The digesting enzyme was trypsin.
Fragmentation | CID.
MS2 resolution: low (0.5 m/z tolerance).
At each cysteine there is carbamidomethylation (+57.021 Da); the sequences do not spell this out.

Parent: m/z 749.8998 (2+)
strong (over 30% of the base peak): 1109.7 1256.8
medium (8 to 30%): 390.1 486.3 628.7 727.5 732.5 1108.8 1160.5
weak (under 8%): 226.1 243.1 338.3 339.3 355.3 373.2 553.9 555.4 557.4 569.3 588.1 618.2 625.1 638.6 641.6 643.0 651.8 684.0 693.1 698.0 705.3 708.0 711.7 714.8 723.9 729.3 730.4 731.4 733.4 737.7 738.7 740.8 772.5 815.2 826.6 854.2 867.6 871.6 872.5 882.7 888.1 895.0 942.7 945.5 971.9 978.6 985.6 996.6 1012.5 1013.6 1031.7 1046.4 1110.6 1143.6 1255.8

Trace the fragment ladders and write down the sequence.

Since the precursor at m/z 749.8998 has charge 2+, its neutral mass is 1497.785 Da.

y ladder, starting at 19.018 for water plus a proton, read from the C-terminus:
y? 339.3: +320.3 = tentatively C(+57.02) + C(+57.02)
y? 486.3: +147.0 = F
y? 557.4: +71.1 = A
y? 727.5: +170.1 = possibly A + V, or G + L/I (order not shown)
y? 826.6: +99.1 = V
y? 1012.5: +185.9 = W
y? 1109.7: +97.2 = P
y? 1256.8: +147.1 = F
Difference between MH+ and the last y ion: 242.0 = possibly E + L/I, or K/Q + N (order not shown)

b series, N-terminal end first, starting from the mass of a proton (1.007):
b2 243.1: +242.1 = possibly E + L/I, or K/Q + N (order not shown)
b3 390.1: +147.0 = F
b? 772.5: +382.4 = an unread stretch
b? 871.6: +99.1 = V
b? 942.7: +71.1 = A
b? 1013.6: +70.9 = A
b? 1160.5: +146.9 = F
Going from the last b ion to the whole peptide (MH+ minus water): 320.3 = tentatively C(+57.02) + C(+57.02)

That gives {242.1}FPWVVAAF{320.3}; these steps do not settle the rest.

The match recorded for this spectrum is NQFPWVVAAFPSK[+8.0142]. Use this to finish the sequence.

Gap 242.1 -> NQ (242.102)
Gap 320.3 -> PSK[+8.0142] (320.194)
The whole peptide comes to 1497.786 Da, against 1497.785 measured.

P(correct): 0.99
Fragment matches: y_10 1109.7 | y_11 1256.8 | b_3 390.1 | y_6 or y_11++ 628.7 | b_10 1160.5 | y_4 486.3 | y_7 727.5 | b_2 243.1 | b_9-NH3 996.6 | b_9 1013.6 | b_3-NH3 373.2 | b_6 772.5 | y_10++ 555.4 | b_7 871.6 | b_10-NH3 1143.6 | y_9 1012.5 | b_2-NH3 226.1 | y_3 339.3 | y_8 826.6 | y_5 557.4 | b_8 942.7 | b_7 isotope 872.5 | y_10 isotope 1110.6 | y_12++ 693.1